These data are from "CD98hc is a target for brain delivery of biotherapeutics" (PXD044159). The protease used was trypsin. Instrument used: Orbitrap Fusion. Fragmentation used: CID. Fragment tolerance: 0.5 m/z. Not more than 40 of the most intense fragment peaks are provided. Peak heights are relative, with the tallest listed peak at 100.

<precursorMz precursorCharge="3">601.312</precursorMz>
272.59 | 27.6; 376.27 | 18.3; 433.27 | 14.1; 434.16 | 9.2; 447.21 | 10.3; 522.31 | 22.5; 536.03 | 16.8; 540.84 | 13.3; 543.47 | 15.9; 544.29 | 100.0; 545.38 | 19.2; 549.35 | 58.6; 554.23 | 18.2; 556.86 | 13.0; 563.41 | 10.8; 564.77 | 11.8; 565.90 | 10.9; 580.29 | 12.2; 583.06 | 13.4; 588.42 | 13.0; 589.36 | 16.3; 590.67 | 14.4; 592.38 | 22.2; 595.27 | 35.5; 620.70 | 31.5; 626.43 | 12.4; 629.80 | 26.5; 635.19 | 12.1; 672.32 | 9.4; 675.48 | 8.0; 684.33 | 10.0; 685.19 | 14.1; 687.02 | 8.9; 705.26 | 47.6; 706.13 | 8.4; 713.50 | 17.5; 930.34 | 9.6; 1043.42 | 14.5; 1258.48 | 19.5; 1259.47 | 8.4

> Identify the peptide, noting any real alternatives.
1. MADC[Carbamidomethyl]GGLPQISQPAK[TMT6plex] (99%)

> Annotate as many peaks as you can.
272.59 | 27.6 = y3(2+); 376.27 | 18.3 = y1; 433.27 | 14.1 = ?; 434.16 | 9.2 = ?; 447.21 | 10.3 = y2; 522.31 | 22.5 = b10(2+); 536.03 | 16.8 = ?; 540.84 | 13.3 = ?; 543.47 | 15.9 = ?; 544.29 | 100.0 = y3; 545.38 | 19.2 = y3+i; 549.35 | 58.6 = y8(2+); 554.23 | 18.2 = ?; 556.86 | 13.0 = b11-18(2+); 563.41 | 10.8 = ?; 564.77 | 11.8 = ?; 565.90 | 10.9 = ?; 580.29 | 12.2 = ?; 583.06 | 13.4 = ?; 588.42 | 13.0 = ?; 589.36 | 16.3 = ?; 590.67 | 14.4 = ?; 592.38 | 22.2 = ?; 595.27 | 35.5 = parent-18(3+); 620.70 | 31.5 = b12-18(2+); 626.43 | 12.4 = ?; 629.80 | 26.5 = b12(2+); 635.19 | 12.1 = ?; 672.32 | 9.4 = y4; 675.48 | 8.0 = ?; 684.33 | 10.0 = ?; 685.19 | 14.1 = ?; 687.02 | 8.9 = ?; 705.26 | 47.6 = b7; 706.13 | 8.4 = b7+i; 713.50 | 17.5 = ?; 930.34 | 9.6 = b9; 1043.42 | 14.5 = b10; 1258.48 | 19.5 = b12; 1259.47 | 8.4 = b12+i